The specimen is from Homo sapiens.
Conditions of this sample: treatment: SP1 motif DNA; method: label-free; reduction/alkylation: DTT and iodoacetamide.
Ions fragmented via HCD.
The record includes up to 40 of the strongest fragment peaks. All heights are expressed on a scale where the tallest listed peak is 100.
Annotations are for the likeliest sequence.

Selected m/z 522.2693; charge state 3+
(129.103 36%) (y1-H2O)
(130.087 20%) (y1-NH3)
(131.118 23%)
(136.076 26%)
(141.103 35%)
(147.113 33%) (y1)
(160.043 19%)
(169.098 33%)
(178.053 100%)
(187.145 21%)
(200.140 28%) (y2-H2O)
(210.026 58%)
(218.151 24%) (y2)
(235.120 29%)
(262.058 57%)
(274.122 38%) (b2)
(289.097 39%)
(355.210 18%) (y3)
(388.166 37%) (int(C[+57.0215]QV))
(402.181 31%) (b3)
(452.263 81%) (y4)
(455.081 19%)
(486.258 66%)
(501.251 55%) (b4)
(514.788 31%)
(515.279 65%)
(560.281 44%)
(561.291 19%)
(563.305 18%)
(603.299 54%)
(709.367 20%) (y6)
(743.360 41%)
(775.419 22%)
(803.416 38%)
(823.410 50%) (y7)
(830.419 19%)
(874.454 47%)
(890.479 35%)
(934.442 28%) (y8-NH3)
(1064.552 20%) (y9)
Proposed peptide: IC[+57.0215]QVIQNEQPHAK - 99%
Modified residues: carbamidomethylation on C2 | Precursor mass error: +2.1 ppm | Explained intensity: 35% | Protein's organism: Homo sapiens | Residues the ladder does not order: I1-C2, I5-Q6, E8-Q9